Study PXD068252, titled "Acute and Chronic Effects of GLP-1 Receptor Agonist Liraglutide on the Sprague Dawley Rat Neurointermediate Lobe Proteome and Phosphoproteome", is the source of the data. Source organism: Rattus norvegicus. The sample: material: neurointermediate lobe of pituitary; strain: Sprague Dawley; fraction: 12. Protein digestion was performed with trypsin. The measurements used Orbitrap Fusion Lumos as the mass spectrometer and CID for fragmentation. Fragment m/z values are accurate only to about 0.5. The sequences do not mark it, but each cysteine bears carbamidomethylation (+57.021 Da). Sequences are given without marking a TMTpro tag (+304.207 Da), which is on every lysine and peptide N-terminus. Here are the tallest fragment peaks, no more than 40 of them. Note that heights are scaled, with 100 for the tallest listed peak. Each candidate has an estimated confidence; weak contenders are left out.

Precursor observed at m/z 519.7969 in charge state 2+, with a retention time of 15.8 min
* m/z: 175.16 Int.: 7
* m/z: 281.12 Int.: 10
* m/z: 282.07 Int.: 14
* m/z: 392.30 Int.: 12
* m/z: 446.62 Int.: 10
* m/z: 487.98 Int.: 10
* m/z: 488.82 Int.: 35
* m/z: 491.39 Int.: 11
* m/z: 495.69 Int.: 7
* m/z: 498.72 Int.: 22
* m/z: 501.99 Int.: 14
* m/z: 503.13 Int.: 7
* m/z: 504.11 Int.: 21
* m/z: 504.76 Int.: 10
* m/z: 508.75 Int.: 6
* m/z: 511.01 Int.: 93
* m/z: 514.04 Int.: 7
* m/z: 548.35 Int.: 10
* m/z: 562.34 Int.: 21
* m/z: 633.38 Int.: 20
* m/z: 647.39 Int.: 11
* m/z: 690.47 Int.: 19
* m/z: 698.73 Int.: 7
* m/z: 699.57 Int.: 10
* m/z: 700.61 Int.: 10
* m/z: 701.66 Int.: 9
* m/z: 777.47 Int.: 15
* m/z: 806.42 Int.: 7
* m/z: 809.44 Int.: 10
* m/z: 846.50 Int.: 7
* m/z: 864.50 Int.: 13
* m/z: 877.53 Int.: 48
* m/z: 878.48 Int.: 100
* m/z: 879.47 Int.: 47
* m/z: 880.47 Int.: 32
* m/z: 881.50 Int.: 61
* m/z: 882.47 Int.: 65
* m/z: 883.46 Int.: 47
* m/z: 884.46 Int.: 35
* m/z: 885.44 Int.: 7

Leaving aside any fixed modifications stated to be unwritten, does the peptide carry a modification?
No, there is none to report.

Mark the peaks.
y(1): 175.16
y(6): 548.35
y(7): 647.39
b(1): 392.30
b(2): 491.39
b(3): 562.34
b(4): 633.38
b(5): 690.47
b(6): 777.47
b(7): 864.50
b(7)-H2O: 846.50
precursor-H2O^2: 511.01

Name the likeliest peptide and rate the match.
SVAAGSSR
Certainty: 0.99

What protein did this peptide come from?
E3 ubiquitin-protein ligase TRIP12 (Trip12, F1LP64), residues 138 to 145.